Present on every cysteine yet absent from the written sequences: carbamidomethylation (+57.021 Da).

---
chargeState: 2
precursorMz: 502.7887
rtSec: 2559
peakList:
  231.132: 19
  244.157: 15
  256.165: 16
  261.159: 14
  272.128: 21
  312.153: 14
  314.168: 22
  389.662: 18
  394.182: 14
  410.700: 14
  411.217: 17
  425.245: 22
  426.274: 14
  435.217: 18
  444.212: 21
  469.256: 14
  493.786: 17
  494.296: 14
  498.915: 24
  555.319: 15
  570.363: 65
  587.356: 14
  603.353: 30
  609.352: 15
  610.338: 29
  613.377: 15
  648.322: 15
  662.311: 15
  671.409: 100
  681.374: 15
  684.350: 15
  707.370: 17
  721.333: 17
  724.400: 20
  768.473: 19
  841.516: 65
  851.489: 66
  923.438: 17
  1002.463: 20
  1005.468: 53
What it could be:
- YGITPVINK (fairly high, 90%)
Molecular formula: C47H77N11O13; Mass error: -7.3 ppm; Explained intensity: 27%; Bond coverage: 4 of 8; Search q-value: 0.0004; Protein: Outer membrane protein beta-barrel domain-containing protein (Fjoh_3381, A5FEI0); Residues the ladder does not order: G2-I3, P5-I7, N8-K9
Fragment ions:
- 671.409: y6
- 570.363: y5
- 841.516: y8
- 493.786: precursor-H2O²⁺
- 261.159: y2

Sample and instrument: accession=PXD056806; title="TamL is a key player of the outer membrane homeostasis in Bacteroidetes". The sample is from Flavobacterium johnsoniae. Conditions of this sample: medium: CYE medium. Digestion was done with trypsin. Which instrument? timsTOF Pro.